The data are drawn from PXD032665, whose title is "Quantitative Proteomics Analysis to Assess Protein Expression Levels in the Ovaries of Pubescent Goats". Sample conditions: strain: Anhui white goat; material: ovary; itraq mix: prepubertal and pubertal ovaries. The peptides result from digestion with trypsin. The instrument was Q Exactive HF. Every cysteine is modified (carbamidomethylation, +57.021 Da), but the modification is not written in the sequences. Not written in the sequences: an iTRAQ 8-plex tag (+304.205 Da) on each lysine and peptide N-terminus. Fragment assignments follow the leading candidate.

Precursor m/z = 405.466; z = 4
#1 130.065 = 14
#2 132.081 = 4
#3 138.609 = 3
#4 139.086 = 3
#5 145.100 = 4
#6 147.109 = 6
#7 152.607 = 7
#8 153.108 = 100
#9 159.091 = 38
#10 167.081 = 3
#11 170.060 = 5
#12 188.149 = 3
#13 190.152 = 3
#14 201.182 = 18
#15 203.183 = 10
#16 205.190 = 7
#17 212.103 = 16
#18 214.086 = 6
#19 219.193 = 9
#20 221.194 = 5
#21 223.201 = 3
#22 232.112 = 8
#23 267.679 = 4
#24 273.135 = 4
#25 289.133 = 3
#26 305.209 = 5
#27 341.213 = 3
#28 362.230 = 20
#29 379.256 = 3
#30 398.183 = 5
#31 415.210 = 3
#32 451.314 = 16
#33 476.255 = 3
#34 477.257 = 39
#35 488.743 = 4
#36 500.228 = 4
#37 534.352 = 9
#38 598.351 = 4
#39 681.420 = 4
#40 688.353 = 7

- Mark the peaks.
  - 451.31: y1
- 598.35: y2
- 362.23: b1
- 477.26: b2
- 688.35: b4
- 534.35: y2-CH4SO
- 681.42: y3-CH4SO
- 159.09: imm. W
- 305.21: whole tag

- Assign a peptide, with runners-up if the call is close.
  GDPNWFM(ox)K
How sure: 0.99
Competing matches: none